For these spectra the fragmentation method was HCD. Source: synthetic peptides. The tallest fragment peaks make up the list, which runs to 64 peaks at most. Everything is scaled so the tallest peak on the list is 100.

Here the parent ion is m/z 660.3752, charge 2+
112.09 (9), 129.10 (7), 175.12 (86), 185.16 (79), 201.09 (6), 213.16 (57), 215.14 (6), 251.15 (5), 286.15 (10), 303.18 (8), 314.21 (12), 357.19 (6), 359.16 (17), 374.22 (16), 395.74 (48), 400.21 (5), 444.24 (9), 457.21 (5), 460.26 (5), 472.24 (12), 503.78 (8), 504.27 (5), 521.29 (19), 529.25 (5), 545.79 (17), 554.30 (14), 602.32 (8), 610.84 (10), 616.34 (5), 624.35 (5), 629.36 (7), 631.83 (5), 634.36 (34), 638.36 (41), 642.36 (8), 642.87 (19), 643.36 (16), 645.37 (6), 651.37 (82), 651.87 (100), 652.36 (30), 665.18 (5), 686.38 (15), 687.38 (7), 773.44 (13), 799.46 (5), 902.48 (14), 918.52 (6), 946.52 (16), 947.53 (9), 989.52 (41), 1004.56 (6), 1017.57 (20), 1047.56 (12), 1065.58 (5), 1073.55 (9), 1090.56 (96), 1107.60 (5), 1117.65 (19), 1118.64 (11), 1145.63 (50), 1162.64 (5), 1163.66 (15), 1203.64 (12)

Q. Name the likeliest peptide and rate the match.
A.
#1 VLTSERLFAQR: 0.99

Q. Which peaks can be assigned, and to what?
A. Imm-R-NH3 (112.09); y1 (175.12); a2 (185.16); b2 (213.16); int LT (215.14); y2-NH3 (286.15); y2 (303.18); b3 (314.21); y3-NH3 (357.19); y3 (374.22); y6^2 (395.74); y7^2 (460.26); y8^2 (503.78); y4 (521.29); y9-NH3^2 (545.79); y9^2 (554.30); y10-NH3^2 (602.32); y10^2 (610.84); y5 (634.36); precursor-H2O^2 (651.37); precursor-NH3^2 (651.87); b6 (686.38); y6-NH3 (773.44); b7 (799.46); y7-NH3 (902.48); y8-NH3 (989.52); b9 (1017.57); y9-NH3 (1090.56); y9 (1107.60); b10 (1145.63); y10-NH3 (1203.64)

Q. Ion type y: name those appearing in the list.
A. y1, y2, y3, y4, y5, y6, y7, y8, y9 and y10.